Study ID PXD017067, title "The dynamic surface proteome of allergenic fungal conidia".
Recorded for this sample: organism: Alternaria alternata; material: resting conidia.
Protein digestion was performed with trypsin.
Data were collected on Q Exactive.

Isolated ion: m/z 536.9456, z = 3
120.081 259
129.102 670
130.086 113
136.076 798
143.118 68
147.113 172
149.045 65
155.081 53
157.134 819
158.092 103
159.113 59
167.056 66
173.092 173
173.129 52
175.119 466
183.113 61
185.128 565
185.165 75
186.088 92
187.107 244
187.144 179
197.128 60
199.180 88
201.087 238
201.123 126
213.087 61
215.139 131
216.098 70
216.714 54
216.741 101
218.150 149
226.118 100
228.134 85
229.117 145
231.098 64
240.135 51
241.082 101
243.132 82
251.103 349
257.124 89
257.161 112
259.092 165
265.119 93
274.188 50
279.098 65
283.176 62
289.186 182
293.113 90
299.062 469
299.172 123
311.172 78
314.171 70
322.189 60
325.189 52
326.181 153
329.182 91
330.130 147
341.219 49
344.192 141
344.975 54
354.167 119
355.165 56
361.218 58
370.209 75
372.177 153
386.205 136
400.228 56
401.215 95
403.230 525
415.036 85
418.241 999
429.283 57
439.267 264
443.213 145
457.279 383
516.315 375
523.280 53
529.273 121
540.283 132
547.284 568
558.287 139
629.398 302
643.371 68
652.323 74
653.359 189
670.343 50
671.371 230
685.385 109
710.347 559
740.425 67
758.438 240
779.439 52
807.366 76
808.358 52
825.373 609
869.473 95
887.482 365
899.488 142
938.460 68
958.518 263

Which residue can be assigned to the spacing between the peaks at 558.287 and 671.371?
That is a gap of 113.084, so it matches leucine or isoleucine (L/I) (residue mass 113.084).

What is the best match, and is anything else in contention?
1) DVKGGTIIDYEGSVR (secure, 99%)

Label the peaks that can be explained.
175.12 -> y1, 274.19 -> y2, 361.22 -> y3, 418.24 -> y4, 547.28 -> y5, 710.35 -> y6, 825.37 -> y7, 938.46 -> y8, 558.29 -> b6, 671.37 -> b7, 899.49 -> b9, 158.09 -> y1-NH3, 257.16 -> y2-NH3, 344.19 -> y3-NH3, 400.23 -> y4-H2O, 401.22 -> y4-NH3, 529.27 -> y5-H2O, 807.37 -> y7-H2O, 325.19 -> b3-H2O, 540.28 -> b6-H2O, 653.36 -> b7-H2O, 187.11 -> a2, 216.10 -> internal GGT, 329.18 -> internal GGTI, 136.08 -> imm Y

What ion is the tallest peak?
The ion observed at m/z 418.241 is y4. It represents the last 4 residues (GSVR), charge 1+.

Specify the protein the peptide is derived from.
UTP--glucose-1-phosphate uridylyltransferase (AA0117_g7352, A0A177DF97, Alternaria alternata), residues 298 to 312.

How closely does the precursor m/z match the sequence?
Theoretical m/z = 536.9458, thus error = -0.3 ppm.

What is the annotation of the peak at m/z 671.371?
m/z 671.371 is labelled b7, which refers to the first 7 residues (DVKGGTI), charge 1+.